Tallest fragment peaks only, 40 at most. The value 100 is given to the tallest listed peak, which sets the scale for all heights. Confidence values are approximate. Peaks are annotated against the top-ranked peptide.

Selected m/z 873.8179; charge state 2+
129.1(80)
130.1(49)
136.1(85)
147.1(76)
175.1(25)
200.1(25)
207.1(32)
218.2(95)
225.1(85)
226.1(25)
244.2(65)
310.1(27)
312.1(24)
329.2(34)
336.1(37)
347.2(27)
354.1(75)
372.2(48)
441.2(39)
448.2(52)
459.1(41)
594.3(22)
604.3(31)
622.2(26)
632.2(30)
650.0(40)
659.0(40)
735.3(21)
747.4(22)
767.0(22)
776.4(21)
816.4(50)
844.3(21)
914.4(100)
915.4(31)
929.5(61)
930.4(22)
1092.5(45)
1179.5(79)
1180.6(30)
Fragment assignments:
y1-18	129.1
immonium Y	136.1
y1	147.1
y2-18	200.1
a2	207.1
y2	218.2
y3	347.2
b3-18	354.1
b3	372.2
b4-18	441.2
y4	448.2
b4	459.1
a5	594.3
b5-18	604.3
b5	622.2
y6-98	632.2
b6	735.3
y7-98	747.4
Call: FSHSYLS(ph)DS(ph)DTEAK [95%]
Precursor mass error: -0.6 ppm
Backbone bonds with an ion: 8 of 13
Species: Mus musculus
Precursor neutral mass: 1745.621 Da

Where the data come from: Organism(s): Mus musculus. Source instrument: Orbitrap Fusion Lumos. Fragment masses are of low resolution, good to about 0.5 m/z.